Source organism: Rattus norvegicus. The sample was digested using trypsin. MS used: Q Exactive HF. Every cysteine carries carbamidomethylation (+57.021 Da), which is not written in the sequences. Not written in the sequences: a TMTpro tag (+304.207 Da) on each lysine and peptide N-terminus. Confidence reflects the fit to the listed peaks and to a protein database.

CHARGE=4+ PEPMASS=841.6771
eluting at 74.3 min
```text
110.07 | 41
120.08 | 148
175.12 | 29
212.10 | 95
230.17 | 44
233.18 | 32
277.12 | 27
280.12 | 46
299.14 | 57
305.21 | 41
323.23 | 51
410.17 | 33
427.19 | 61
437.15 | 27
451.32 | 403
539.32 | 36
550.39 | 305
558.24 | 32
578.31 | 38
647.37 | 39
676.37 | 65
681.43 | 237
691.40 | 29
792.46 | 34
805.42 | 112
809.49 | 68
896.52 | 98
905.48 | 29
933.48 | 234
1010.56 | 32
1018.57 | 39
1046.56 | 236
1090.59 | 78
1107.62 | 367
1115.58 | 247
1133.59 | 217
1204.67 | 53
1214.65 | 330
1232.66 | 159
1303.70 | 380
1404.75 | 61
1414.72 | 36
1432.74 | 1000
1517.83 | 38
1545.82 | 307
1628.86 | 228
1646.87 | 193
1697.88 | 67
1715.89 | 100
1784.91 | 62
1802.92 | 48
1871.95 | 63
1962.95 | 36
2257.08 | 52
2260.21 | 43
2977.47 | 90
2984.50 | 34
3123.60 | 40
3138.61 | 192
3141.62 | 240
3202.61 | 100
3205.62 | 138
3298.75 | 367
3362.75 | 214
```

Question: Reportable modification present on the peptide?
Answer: No reportable modification.

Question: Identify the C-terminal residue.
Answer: K (lysine).

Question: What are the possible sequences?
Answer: AYHEQLSVAEITSSCFEPNSQMVK
Certainty: very high, 99%

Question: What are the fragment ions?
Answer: imm(H) (110.07), imm(F) (120.08), int(PN) (212.10), int(FE) (277.12), int(PNS) (299.14), cleaved tag (305.21), int(PNSQ) (427.19), int(CFE) (437.15), y1 (451.32), b2 (539.32), y2 (550.39), int(PNSQM) (558.24), b3 (676.37), y3 (681.43), y4-NH3 (792.46), b4 (805.42), y4 (809.49), y5 (896.52), a5 (905.48), b5 (933.48), y6 (1010.56), a6 (1018.57), b6 (1046.56), y7-NH3 (1090.59), y7 (1107.62), b7-H2O (1115.58), b7 (1133.59), a8 (1204.67), b8-H2O (1214.65), b8 (1232.66), b9 (1303.70), a10 (1404.75), b10-H2O (1414.72), b10 (1432.74), a11 (1517.83), b11 (1545.82), b12-H2O (1628.86), b12 (1646.87), b13-H2O (1715.89), b14-H2O (1802.92), b15-H2O (1962.95), b17 (2257.08)

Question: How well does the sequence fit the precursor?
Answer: Theoretical m/z = 841.6766, thus error = +0.6 ppm.

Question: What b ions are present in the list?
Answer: b2, b3, b4, b5, b6, b7, b8, b9, b10, b11, b12 and b17.

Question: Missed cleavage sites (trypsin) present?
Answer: It has none.